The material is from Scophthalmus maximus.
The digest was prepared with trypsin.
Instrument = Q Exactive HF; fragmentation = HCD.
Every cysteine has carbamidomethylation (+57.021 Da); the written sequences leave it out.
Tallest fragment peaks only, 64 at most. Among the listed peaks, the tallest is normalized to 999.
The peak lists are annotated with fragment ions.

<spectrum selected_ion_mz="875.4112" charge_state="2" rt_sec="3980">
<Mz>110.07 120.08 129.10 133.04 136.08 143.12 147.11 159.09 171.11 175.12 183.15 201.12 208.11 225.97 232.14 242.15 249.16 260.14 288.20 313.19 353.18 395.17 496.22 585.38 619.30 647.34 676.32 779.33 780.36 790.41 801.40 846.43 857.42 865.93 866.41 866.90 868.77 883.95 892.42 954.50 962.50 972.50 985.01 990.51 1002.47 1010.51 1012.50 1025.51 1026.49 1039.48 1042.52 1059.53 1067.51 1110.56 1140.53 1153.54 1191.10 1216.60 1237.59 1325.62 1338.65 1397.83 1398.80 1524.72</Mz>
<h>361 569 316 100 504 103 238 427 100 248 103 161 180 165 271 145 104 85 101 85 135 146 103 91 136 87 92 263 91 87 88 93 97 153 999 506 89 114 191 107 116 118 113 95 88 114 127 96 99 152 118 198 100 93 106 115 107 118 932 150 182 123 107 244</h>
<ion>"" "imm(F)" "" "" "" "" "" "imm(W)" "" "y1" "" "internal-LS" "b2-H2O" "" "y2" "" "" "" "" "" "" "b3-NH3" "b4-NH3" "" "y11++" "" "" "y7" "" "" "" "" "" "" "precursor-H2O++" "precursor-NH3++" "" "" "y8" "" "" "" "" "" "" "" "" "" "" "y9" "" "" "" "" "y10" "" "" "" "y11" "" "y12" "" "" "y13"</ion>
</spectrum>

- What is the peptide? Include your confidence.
  - QPWTPTFLSMDVDGR: highly likely

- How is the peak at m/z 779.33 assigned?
  m/z 779.33 is y7: the last 7 residues (SMDVDGR), charge 1+.

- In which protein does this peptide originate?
  Kynurenine/alpha-aminoadipate aminotransferase, mitochondrial (aadat, A0A8D3BWH9), residues 241 to 255 (shared; other genes: 2).

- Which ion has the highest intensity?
  Peak m/z 866.41 -> precursor-H2O++: the whole peptide after loss of water.

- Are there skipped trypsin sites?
  No.